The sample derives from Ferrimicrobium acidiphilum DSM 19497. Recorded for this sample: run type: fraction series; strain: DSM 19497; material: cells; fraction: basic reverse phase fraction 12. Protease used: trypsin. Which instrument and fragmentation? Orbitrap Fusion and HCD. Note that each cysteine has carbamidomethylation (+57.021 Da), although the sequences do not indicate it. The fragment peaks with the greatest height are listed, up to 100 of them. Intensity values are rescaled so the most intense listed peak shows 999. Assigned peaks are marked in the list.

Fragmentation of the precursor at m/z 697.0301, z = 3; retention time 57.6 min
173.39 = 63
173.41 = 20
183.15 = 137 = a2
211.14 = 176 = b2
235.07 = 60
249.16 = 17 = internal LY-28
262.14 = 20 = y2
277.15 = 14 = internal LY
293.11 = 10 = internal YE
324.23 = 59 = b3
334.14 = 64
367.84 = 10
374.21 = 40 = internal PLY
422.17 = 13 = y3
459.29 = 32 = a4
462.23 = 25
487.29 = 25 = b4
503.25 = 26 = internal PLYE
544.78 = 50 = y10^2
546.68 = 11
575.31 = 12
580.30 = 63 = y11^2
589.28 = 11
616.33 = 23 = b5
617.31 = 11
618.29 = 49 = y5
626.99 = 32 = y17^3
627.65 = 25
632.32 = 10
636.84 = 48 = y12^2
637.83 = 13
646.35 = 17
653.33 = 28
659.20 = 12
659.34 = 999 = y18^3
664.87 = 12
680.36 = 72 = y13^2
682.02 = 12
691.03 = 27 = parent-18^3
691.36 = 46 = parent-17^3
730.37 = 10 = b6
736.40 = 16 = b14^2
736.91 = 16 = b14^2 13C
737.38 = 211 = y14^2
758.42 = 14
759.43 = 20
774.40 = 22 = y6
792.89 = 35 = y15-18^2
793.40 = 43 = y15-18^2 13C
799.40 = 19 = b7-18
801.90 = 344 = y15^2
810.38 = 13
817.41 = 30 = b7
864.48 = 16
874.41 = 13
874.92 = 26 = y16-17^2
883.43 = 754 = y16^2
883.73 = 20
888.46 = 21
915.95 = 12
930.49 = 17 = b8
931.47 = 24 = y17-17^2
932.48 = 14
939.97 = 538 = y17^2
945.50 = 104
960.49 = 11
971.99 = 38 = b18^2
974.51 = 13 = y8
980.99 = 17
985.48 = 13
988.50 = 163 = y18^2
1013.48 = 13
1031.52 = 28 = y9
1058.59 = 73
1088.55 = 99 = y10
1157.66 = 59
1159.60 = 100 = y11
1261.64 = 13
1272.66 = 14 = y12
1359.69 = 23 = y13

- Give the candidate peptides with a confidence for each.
  LPLYENSLAGGSLRPVCDK, very strong